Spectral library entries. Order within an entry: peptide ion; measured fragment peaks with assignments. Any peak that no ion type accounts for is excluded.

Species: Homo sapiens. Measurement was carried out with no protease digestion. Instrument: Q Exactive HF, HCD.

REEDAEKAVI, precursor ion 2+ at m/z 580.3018
84.045 0.04 "imm(E-H2O)"
84.081 0.31 "imm(K-NH3)"
86.097 0.07 "imm(L/I)"
102.055 0.04 "imm(E)"
132.102 0.06 "y1"
143.118 0.14 "internal AV-CO"
171.113 0.14 "internal AV"
231.171 0.17 "y2"
269.125 0.04 "b2-NH3"
299.209 0.04 "internal KAV"
400.220 0.03 "internal AEKA"
415.195 0.03 "b3"
420.698 0.03 "b7-H2O++"
429.702 0.12 "b7++"
456.215 0.78 "b8-H2O++"
465.220 1.00 "b8++"
505.752 0.04 "b9-H2O++"
506.246 0.03 "b9-NH3++"
514.755 0.53 "b9++"
530.221 0.18 "b4"
601.259 0.17 "b5"
702.308 0.05 "a6"
730.301 0.52 "b6"
858.396 0.32 "b7"
901.440 0.05 "a8"
911.421 0.05 "b8-H2O"
929.433 0.12 "b8"
Conf.: 99%

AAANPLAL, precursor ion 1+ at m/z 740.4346
70.066 0.09 "imm(P)"
86.097 0.08 "imm(L/I)"
115.087 0.04 "a2"
143.082 0.16 "b2"
183.150 0.36 "internal PL-CO"
185.129 0.06 "y2-H2O"
186.088 0.11 "internal AN"
203.139 0.08 "y2"
211.144 0.59 "internal PL"
212.103 0.10 "internal NP"
214.119 0.17 "b3"
257.125 0.13 "internal AAN"
282.181 0.57 "internal PLA"
283.140 0.17 "internal ANP"
300.167 0.05 "a4"
311.134 0.08 "b4-NH3"
316.224 0.06 "y3"
325.187 0.16 "internal NPL"
328.162 0.33 "b4"
354.177 0.07 "internal AANP"
395.265 0.05 "y4-H2O"
396.225 0.28 "internal ANPL"
408.188 0.44 "b5-NH3"
413.276 1.00 "y4"
425.215 0.24 "b5"
510.305 0.09 "a6"
521.273 0.34 "b6-NH3"
527.319 0.03 "y5"
538.300 0.19 "b6"
592.310 0.11 "b7-NH3"
609.337 0.09 "b7"
Conf.: 99%